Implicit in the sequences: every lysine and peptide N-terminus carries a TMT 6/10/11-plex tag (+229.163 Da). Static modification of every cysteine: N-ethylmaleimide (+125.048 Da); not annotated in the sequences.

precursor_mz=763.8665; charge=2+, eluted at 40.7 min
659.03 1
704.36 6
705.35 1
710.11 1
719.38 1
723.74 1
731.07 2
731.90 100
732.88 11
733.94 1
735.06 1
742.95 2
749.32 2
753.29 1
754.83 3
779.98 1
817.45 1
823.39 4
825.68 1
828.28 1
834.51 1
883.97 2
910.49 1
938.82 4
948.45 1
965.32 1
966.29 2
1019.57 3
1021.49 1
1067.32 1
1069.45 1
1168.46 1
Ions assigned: b4 (704.36), y6 (823.39), prec-H2O++ (754.83), b7 (1019.57), b4 isotope (705.35)
What it could be:
- ETEDLMAWM(+15.99)R: high
Modifications: oxidation on M9
Formula: C62[13C]4H104N15[15N]O21S2
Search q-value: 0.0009
Protein match: Heat shock protein 75 kDa, mitochondrial (Trap1, Q9CQN1)
Position in protein: 580-589
Taxon: Mus musculus
Measured neutral mass: 1525.718 Da
Residues the ladder does not order: E1-D4, L5-A7, W8-R10

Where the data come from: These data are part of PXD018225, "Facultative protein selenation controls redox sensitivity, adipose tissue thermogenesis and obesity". The sample under study is from Mus musculus. Cleavage enzyme: trypsin. Peptides were fragmented with CID and the spectra were recorded on LTQ Orbitrap Velos. Low-resolution MS/MS; allow 0.5 m/z on fragment masses.